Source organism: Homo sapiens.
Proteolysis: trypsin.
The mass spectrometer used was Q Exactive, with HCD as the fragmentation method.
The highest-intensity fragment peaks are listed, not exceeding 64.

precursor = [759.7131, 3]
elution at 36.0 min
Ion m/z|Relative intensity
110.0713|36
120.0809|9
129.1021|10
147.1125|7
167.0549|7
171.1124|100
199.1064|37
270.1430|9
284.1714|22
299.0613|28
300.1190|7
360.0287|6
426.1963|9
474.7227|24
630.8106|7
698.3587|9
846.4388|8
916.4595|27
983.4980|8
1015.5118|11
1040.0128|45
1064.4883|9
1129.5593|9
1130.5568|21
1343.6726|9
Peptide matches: {"TPPTAVTEHDVNVAFQQSAHK": "good"}
Modifications: none
Formula: C99H153N29O33
Precursor error: -0.5 ppm
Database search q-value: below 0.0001
Measured neutral mass: 2276.117 Da
Peak identities: 110.0713 is H immonium | 120.0809 is F immonium | 129.1021 is y1-H2O | 147.1125 is y1 | 171.1124 is a2 | 199.1064 is b2 | 270.1430 is PTA internal | 284.1714 is y2 | 698.3587 is y6 | 916.4595 is y8 | 1015.5118 is y9 | 1040.0128 is y19++ | 1129.5593 is y10 | 1130.5568 is b11-H2O | 1343.6726 is y12